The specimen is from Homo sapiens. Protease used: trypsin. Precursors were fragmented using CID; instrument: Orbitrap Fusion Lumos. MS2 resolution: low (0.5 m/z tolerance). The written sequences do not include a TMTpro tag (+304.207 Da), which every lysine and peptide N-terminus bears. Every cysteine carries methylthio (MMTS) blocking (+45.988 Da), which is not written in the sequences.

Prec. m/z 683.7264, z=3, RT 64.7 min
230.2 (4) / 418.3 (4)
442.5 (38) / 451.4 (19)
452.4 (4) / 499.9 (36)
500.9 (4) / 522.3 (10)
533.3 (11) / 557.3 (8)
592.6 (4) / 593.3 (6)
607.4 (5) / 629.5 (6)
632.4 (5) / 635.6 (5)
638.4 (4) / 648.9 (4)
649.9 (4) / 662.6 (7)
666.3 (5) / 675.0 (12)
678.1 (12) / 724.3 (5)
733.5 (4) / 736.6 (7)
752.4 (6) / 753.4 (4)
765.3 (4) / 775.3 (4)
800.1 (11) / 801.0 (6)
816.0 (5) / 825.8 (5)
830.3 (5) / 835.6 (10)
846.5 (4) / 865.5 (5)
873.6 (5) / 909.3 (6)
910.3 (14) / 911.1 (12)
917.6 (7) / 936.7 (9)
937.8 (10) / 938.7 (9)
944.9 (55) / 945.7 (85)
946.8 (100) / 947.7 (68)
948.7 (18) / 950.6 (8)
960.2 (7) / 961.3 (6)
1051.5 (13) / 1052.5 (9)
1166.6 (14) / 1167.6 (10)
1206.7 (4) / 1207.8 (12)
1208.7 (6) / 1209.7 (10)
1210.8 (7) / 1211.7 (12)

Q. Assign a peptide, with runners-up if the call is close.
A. NCLALADDKK
Conf.: near certain
Also possible: none found

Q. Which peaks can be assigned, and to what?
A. 442.5 (y2^2+) | 451.4 (y1) | 452.4 (y1 iso1) | 499.9 (y3^2+) | 678.1 (precursor-H2O^3+) | 752.4 (b4) | 800.1 (b9^2+) | 816.0 (y9^2+) | 865.5 (b5) | 936.7 (b6) | 1051.5 (b7) | 1052.5 (b7 iso1) | 1166.6 (b8) | 1167.6 (b8 iso1)

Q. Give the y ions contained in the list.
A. y1, y2, y3 and y9.